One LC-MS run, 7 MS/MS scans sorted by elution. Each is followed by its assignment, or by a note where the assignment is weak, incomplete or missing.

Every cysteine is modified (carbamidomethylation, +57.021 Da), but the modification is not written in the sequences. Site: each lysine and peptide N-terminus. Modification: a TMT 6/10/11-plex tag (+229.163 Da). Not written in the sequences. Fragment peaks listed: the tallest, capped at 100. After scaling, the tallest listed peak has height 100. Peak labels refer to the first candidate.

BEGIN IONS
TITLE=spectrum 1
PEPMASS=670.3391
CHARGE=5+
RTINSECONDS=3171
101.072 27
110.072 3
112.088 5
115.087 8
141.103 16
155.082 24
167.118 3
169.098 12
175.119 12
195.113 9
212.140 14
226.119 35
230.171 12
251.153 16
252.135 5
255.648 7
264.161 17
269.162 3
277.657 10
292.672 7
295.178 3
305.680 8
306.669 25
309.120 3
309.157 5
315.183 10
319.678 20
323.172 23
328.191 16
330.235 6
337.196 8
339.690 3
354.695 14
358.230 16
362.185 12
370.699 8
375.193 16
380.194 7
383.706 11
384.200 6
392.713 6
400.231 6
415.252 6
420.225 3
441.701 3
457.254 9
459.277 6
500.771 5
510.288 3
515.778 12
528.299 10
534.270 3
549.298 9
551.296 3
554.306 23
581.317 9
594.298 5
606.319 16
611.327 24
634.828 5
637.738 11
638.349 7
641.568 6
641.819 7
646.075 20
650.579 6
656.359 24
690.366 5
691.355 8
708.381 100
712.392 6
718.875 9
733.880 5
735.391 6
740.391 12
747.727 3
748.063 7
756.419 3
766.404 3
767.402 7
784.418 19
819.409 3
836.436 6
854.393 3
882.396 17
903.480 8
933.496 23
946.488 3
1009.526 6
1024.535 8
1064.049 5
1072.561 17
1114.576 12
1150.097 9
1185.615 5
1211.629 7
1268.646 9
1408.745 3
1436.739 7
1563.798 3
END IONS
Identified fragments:
175.119 → y1 +R
400.231 → y3 +PQ
457.254 → y4 +G
554.306 → y5 +P
277.657 → y5^2
611.327 → y6 +G
708.381 → y7 +P
354.695 → y7^2
836.436 → y8 +Q
933.496 → y9 +P
515.778 → y10^2 +P
733.880 → y15^2
1563.798 → y16 +P
1072.561 → y21^2
747.727 → y22^3 +P
358.230 → b1 +Q
459.277 → b2 +T
882.396 → b5 +S[+79.9663]QQ
594.298 → y6-17
691.355 → y7-17
819.409 → y8-17
1064.049 → y21-17^2
528.299 → b3-98
656.359 → b4-98
784.418 → b5-98
1009.526 → b8-98
330.235 → a1
226.119 → int. PAG
252.135 → int. GPP
309.157 → int. GGPP
323.172 → int. PPQ
380.194 → int. PPQG
420.225 → int. PPPQ
534.270 → int. PPPQGG
581.317 → int. PAQQR
101.072 → imm Q
112.088 → imm R-17
230.171 → intact tag
748.063 → y22^3+i
Top hit: QTS[+79.9663]QQPAGPPAQQRPPPQGGPPQPGPGPQR, probability 0.98

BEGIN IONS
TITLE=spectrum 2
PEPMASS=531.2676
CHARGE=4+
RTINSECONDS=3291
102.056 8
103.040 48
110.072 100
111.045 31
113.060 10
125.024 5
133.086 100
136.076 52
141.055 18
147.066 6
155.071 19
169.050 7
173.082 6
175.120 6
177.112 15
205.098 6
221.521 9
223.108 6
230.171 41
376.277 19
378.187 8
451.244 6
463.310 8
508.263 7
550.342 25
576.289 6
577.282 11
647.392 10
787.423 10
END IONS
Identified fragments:
376.277 → y1 +K
463.310 → y2 +S
550.342 → y3 +S
647.392 → y4 +P
577.282 → y14^3
508.263 → b2 +YD
787.423 → b5-98
110.072 → imm H
136.076 → imm Y
230.171 → intact tag
Top hit: YDS[+79.9663]PLHSASHAPSSK, probability 0.95

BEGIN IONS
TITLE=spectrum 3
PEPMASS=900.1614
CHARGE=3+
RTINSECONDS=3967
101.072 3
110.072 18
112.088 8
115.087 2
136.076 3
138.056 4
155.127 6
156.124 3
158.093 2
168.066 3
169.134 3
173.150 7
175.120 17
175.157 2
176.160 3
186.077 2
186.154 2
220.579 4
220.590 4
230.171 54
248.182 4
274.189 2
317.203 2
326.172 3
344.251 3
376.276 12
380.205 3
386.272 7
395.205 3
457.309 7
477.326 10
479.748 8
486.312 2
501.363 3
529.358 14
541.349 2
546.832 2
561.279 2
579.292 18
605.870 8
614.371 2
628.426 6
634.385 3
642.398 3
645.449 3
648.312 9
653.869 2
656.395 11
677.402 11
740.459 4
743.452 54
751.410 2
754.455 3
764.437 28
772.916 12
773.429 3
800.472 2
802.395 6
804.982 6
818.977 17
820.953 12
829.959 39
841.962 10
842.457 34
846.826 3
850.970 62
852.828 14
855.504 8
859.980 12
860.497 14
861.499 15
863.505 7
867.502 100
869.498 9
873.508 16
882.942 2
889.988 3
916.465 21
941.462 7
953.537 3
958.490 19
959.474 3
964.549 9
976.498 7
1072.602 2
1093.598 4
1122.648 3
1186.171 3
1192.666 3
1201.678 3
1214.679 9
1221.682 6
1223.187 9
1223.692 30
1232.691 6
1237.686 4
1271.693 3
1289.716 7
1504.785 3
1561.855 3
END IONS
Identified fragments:
376.276 → y1 +K
477.326 → y2 +T
677.402 → y4 +AE
764.437 → y5 +S
863.505 → y6 +V
964.549 → y7 +T
1093.598 → y8 +E
1192.666 → y9 +V
1289.716 → y10 +P
386.272 → b1 +R
457.309 → b2 +A
1072.602 → y16-98^2
605.870 → b7-98^2
656.395 → b8-98^2
754.455 → b10-98^2
818.977 → b11-98^2
869.498 → b12-98^2
867.502 → precursor-98^3
326.172 → int. PVE
112.088 → imm R-17
230.171 → intact tag
Top hit: RAPSKET[+79.9663]TPVETVSAETK, probability 0.45; RAPS[+79.9663]KETTPVETVSAETK, probability 0.45; RAPSKETT[+79.9663]PVETVSAETK, probability 0.10
The doubt is over which residue is modified.

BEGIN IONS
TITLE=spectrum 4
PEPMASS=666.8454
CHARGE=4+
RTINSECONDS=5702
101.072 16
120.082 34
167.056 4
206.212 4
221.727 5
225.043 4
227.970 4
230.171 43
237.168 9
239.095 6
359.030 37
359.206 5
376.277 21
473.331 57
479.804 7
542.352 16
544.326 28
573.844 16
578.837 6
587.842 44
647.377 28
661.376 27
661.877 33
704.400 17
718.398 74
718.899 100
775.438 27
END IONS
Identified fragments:
376.277 → y1 +K
473.331 → y2 +P
237.168 → y2^2
479.804 → b4^2
544.326 → b5^2 +E
587.842 → b6^2 +S
661.376 → b7^2 +F
718.398 → b8^2 +N
542.352 → y3-98
578.837 → b6-18^2
101.072 → imm Q
120.082 → imm F
230.171 → intact tag
661.877 → b7^2+i
718.899 → b8^2+i
Top hit: LKEEESFNIQNSM[+15.9949]S[+79.9663]PK, probability 0.95

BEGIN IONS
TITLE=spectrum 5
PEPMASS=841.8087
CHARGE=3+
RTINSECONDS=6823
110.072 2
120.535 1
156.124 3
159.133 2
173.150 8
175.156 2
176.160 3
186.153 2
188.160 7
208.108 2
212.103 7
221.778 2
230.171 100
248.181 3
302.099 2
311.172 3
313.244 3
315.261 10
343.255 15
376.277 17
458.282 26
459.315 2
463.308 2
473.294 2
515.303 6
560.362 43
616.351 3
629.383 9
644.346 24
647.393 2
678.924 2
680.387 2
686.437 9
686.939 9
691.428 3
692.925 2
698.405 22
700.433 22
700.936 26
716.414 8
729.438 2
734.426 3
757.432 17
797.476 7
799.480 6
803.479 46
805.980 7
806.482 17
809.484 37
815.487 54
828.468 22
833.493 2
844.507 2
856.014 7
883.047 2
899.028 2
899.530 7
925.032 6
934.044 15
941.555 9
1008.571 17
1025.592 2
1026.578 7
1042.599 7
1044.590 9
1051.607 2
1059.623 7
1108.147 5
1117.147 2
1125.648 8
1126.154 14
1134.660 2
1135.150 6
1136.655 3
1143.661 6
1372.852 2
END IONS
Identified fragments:
376.277 → y1 +K
463.308 → y2 +S
560.362 → y3 +P
343.255 → b1 +L
458.282 → b2 +D
515.303 → b3 +G
644.346 → b4 +E
757.432 → b5 +L
828.468 → b6 +A
941.555 → b7 +I
1042.599 → b8 +T
700.433 → b9^2 +K
805.980 → b11^2 +PN
899.028 → b13^2 +VS
629.383 → y4-98
716.414 → y5-98
815.487 → y6-98
1026.578 → y8-98
691.428 → b9-18^2
1025.592 → b16-98^2
315.261 → a1
616.351 → a4
729.438 → a5
212.103 → int. PN
302.099 → int. DGE
311.172 → int. PNV
459.315 → int. TK
230.171 → intact tag
700.936 → b9^2+i
Top hit: LDGELAITKPNVSS[+79.9663]PSK, probability 0.55; LDGELAITKPNVS[+79.9663]SPSK, probability 0.35; LDGELAIT[+79.9663]KPNVSSPSK, probability 0.10
The doubt is over which residue is modified.

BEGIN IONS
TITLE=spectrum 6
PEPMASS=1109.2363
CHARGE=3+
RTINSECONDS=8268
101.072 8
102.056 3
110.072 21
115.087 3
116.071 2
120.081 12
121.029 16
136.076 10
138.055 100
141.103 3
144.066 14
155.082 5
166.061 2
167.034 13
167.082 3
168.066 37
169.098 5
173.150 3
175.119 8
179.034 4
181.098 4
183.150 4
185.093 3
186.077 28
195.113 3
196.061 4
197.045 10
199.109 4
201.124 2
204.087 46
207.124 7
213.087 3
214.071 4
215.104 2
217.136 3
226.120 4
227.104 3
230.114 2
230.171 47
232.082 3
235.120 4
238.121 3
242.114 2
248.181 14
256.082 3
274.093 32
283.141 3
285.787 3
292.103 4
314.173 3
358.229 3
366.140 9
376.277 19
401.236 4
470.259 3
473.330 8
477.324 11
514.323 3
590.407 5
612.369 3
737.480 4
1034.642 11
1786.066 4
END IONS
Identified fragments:
376.277 → y1 +K
477.324 → y2 +T
590.407 → y3 +I
737.480 → y4 +F
1034.642 → y7 +PSI
401.236 → b2 +GN
470.259 → b3-18
110.072 → imm H
120.081 → imm F
230.171 → intact tag
Top hit: GNSGLGFS[+79.9663]IAGGTDNPHIGDDPSIFITK, probability 0.40; GNS[+79.9663]GLGFSIAGGTDNPHIGDDPSIFITK, probability 0.15; GNSGLGFSIAGGT[+79.9663]DNPHIGDDPSIFITK, probability 0.05
The doubt is over which residue is modified.

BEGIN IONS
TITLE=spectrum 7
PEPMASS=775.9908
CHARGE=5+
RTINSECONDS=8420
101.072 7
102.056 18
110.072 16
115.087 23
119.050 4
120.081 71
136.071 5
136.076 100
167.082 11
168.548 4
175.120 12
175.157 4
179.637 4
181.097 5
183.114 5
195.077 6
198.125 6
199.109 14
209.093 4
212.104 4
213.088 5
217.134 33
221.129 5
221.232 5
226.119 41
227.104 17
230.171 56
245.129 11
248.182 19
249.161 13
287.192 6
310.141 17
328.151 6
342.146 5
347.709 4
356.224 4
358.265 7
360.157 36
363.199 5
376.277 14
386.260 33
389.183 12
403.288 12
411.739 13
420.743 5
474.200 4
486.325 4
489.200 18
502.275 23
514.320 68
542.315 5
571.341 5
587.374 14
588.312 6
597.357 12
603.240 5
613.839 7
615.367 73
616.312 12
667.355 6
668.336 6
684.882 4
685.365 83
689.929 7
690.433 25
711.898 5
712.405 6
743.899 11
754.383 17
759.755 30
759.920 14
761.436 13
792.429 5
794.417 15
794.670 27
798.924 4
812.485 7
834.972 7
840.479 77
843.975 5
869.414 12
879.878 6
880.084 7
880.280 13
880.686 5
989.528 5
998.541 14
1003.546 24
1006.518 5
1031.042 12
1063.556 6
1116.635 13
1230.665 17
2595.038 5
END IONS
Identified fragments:
175.120 → y1 +R
363.199 → y3 +ST
588.312 → y5 +PQ
685.365 → y6 +P
287.192 → b1 +G
386.260 → b2 +V
514.320 → b3 +Q
615.367 → b4 +T
840.479 → b6 +PQ
1003.546 → b7 +Y
1116.635 → b8 +L
1230.665 → b9 +N
667.355 → y6-18
668.336 → y6-17
754.383 → y7-98
869.414 → y8-98
613.839 → y9-98^2
743.899 → y11-98^2
597.357 → b4-18
358.265 → a2
486.325 → a3
587.374 → a4
812.485 → a6
181.097 → int. TP-18
198.125 → int. PQ-28
199.109 → int. TP
209.093 → int. EP-18
212.104 → int. NP
217.134 → int. PF-28
226.119 → int. PQ
227.104 → int. EP
245.129 → int. PF
310.141 → int. PET-18
328.151 → int. PET
360.157 → int. PFD
389.183 → int. PQY
474.200 → int. NPFD
489.200 → int. PFDE
616.312 → int. PQYLN
101.072 → imm Q
102.056 → imm E
120.081 → imm F
136.076 → imm Y
230.171 → intact tag
Top hit: GVQTPQYLNPFDEPETFVM[+15.9949]IKDS[+79.9663]PPQSTR, probability 0.99

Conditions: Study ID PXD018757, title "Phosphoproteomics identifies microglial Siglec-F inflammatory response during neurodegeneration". Organism of origin: Mus musculus. Recorded for this sample: method: TMT labelled, phosphopeptide enrichment, LC-MS/MS. Proteins were subjected to digestion with trypsin. Spectra were acquired by HCD fragmentation.